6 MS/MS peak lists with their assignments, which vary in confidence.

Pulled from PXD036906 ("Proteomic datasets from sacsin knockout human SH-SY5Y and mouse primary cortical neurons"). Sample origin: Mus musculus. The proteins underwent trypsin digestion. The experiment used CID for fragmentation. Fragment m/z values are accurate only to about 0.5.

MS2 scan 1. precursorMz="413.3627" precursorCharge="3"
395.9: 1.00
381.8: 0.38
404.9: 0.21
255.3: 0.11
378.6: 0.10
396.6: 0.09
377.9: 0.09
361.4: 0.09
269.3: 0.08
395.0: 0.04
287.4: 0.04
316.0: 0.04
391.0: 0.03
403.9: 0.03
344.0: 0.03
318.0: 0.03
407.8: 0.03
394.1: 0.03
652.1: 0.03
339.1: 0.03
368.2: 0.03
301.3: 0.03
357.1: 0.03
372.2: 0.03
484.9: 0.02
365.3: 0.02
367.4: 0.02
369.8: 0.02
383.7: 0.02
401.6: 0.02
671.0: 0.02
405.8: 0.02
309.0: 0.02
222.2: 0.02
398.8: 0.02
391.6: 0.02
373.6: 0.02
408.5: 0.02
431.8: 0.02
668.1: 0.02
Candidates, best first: unidentified
Precursor neutral mass: 1237.066 Da

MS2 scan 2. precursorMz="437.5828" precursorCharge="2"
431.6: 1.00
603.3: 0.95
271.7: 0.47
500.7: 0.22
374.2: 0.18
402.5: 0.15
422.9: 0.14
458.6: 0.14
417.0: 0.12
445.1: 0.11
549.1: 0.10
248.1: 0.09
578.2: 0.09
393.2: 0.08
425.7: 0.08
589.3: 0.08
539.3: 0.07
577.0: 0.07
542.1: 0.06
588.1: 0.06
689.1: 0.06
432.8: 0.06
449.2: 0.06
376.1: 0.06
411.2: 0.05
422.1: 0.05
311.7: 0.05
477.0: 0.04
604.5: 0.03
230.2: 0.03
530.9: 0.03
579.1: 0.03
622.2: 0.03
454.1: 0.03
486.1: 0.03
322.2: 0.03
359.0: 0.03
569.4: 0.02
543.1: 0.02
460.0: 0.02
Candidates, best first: no peptide assigned
Precursor neutral mass: 873.151 Da

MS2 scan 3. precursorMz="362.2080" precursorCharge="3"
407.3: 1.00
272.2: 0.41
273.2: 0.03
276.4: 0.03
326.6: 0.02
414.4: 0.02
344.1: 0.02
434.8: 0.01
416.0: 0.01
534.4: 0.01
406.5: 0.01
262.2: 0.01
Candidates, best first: {"[+229.1629]-LAHFDPR": "50%"}
Precursor neutral mass: 1083.602 Da
Peak labels: y2 272.2 | b3++ 276.4 | b5++ 407.3

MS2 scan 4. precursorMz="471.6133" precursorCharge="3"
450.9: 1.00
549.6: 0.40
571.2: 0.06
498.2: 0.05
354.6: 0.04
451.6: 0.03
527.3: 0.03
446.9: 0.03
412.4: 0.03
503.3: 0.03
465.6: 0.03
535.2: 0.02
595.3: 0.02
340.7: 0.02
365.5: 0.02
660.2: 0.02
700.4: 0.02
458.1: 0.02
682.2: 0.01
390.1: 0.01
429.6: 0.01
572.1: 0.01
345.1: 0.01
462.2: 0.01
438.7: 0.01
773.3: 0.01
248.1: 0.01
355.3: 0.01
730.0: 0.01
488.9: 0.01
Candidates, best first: not identified
Precursor neutral mass: 1411.818 Da

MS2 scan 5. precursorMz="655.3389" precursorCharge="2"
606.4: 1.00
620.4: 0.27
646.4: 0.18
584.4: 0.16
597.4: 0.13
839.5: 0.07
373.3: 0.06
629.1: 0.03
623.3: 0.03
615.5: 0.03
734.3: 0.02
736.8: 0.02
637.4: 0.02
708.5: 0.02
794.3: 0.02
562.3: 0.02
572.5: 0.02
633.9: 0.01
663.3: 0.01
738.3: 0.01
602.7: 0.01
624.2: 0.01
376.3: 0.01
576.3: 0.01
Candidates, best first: unknown
Precursor neutral mass: 1308.663 Da

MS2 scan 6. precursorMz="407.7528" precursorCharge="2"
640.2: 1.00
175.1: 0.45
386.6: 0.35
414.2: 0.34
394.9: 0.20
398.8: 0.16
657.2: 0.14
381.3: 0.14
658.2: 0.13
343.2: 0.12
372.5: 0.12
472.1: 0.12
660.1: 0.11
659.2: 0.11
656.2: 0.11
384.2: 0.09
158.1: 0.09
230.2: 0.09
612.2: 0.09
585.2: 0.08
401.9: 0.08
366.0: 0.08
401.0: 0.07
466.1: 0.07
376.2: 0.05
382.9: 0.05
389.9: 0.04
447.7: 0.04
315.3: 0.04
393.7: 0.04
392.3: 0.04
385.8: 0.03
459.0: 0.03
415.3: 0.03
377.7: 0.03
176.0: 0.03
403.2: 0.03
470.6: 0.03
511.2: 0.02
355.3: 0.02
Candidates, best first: unassigned
Precursor neutral mass: 813.491 Da